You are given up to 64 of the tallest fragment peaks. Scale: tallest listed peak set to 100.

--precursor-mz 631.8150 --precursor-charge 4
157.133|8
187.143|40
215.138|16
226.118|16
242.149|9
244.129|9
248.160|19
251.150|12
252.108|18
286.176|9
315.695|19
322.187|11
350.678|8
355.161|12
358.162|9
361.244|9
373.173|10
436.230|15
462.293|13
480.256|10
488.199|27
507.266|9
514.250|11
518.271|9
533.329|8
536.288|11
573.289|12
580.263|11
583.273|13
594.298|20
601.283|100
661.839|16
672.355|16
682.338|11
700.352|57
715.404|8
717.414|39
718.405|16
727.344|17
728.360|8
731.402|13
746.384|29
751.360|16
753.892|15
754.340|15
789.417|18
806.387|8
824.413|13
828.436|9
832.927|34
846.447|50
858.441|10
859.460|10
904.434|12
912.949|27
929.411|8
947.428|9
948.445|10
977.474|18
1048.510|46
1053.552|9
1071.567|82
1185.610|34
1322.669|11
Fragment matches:
- 601.283: b5
- 1071.567: y10
- 700.352: b6
- 187.143: internal-TL-CO
- 717.414: y7
- 1185.610: y11
- 832.927: y16++
- 912.949: y17++
- 488.199: b4
- 248.160: y2
- 315.695: y6++
- 789.417: y15++
- 252.108: internal-HN
- 727.344: b13++
- 215.138: internal-TL
- 226.118: b2-H2O
- 672.355: a6
- 661.839: y12++
- 436.230: internal-ALHN
- 753.892: y14++
- 824.413: y16-NH3++
- 462.293: y4
- 583.273: b5-H2O
- 573.289: a5
- 355.161: b3-H2O
- 251.150: internal-LH
- 322.187: internal-ALH
- 682.338: b6-H2O
- 536.288: y10++
- 1322.669: y12
- 373.173: b3
- 286.176: internal-ATL
- 358.162: internal-EDL
- 361.244: y3
- 1053.552: y10-H2O
- 244.129: b2
- 533.329: y5
- 929.411: b8-H2O
- 350.678: b6++
Possible sequences: {"DKEDLVC(+57.02)SAALHNPQESPATLTK": "99%"}
Modifications: carbamidomethylation on C7; Calculated mass: 2523.2275 Da; Precursor mass error: +1.3 ppm; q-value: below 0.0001; From protein: Reticulon-4 (Rtn4, Q99P72); Residues: 313-335; Observed mass: 2523.231 Da; Residues the ladder does not order: D1-K2, A10-L11, P14-E16, T22-K23

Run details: In terms of species, the sample is from Mus musculus. Sample conditions: strain: C57; material: sensorimotor cortex homogenate; treatment: alpha-synuclein preformed fibrils; time: 3 months post-injection; extract: phosphopeptide enrichment (PolyMAC). The digest was prepared with trypsin. The mass spectrometer used was Orbitrap Fusion Lumos, with HCD as the fragmentation method.